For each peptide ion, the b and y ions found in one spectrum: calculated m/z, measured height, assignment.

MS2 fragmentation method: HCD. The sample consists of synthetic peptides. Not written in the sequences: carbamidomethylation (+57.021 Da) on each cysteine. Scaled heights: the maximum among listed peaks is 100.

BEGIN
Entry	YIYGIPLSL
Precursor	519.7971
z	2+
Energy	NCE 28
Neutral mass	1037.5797
132.102 [100] (y1)
219.134 [70] (y2)
277.155 [29] (b2)
429.271 [58] (y4)
440.218 [46] (b3)
497.239 [52] (b4)
END

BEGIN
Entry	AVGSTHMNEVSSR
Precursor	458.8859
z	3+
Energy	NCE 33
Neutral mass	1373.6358
171.113 [32] (b2)
175.119 [26] (y1)
228.134 [2] (b3)
262.151 [5] (y2)
289.151 [1] (y5^2)
349.183 [19] (y3)
416.214 [3] (b5)
448.251 [20] (y4)
480.222 [62] (y8^2)
513.737 [1] (b10^2)
530.746 [18] (y9^2)
574.262 [11] (y10^2)
577.294 [16] (y5)
602.772 [100] (y11^2)
652.307 [9] (y12^2)
691.337 [59] (y6)
798.356 [1] (b8)
822.377 [73] (y7)
959.436 [15] (y8)
1060.484 [2] (y9)
END

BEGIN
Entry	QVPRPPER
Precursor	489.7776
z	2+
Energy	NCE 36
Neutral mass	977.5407
175.119 [100] (y1)
228.134 [13] (b2)
249.637 [2] (y4^2)
376.214 [41] (y6^2)
401.214 [6] (y3)
425.748 [6] (y7^2)
498.267 [63] (y4)
751.421 [24] (y6)
804.436 [38] (b7)
END

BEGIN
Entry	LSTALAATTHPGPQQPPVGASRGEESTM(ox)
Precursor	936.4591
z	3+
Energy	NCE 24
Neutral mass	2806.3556
166.053 [9] (y1)
201.123 [4] (b2)
267.101 [3] (y2)
302.171 [3] (b3)
354.133 [3] (y3)
373.208 [23] (b4)
486.292 [15] (b5)
557.329 [8] (b6)
628.366 [7] (b7)
667.306 [100] (y13^2)
737.886 [12] (b15^2)
843.891 [3] (y16^2)
872.402 [7] (y17^2)
912.373 [3] (y8)
920.928 [30] (y18^2)
967.521 [6] (b10)
989.458 [15] (y19^2)
1039.982 [12] (y20^2)
1070.069 [3] (b22^2)
1090.505 [23] (y21^2)
1126.024 [65] (y22^2)
1161.543 [75] (y23^2)
1218.085 [30] (y24^2)
1227.622 [4] (b25^2)
1236.552 [20] (y12)
1253.603 [12] (y25^2)
1304.127 [12] (y26^2)
1321.662 [4] (b27^2)
1333.605 [35] (y13)
1346.706 [3] (b14)
1474.765 [27] (b15)
END

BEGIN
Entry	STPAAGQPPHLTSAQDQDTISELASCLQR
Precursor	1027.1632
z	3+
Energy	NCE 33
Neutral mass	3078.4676
175.119 [21] (y1)
189.087 [7] (b2)
286.140 [5] (b3)
303.178 [6] (y2)
357.177 [6] (b4)
416.262 [6] (y3)
428.214 [5] (b5)
485.235 [2] (b6)
576.292 [10] (y4)
613.294 [8] (b7)
663.324 [41] (y5)
710.347 [8] (b8)
734.361 [50] (y6)
780.376 [6] (b16^2)
844.405 [4] (b17^2)
847.445 [36] (y7)
976.488 [27] (y8)
1063.520 [100] (y9)
1137.045 [11] (y20^2)
1176.604 [26] (y10)
1234.098 [39] (y22^2)
1277.652 [21] (y11)
1326.638 [7] (y24^2)
1362.156 [5] (y25^2)
1392.679 [14] (y12)
1520.737 [9] (y13)
1635.764 [6] (y14)
END

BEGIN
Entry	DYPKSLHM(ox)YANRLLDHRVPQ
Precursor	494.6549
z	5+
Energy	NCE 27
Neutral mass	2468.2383
147.076 [28] (y1)
244.129 [61] (y2)
279.098 [64] (b2)
318.682 [44] (y5^2)
343.198 [9] (y3)
376.196 [5] (y6^2)
421.214 [17] (b7^2)
440.249 [7] (y11^3)
489.280 [7] (y8^2)
494.731 [8] (b8^2)
499.299 [26] (y4)
543.616 [59] (y13^3)
589.302 [36] (y14^3)
611.970 [20] (b15^3)
624.352 [14] (y10^2)
626.997 [7] (y15^3)
636.358 [45] (y5)
656.007 [100] (y16^3)
659.871 [22] (y11^2)
698.706 [63] (y17^3)
741.402 [40] (y12^2)
751.385 [5] (y6)
814.920 [18] (y13^2)
END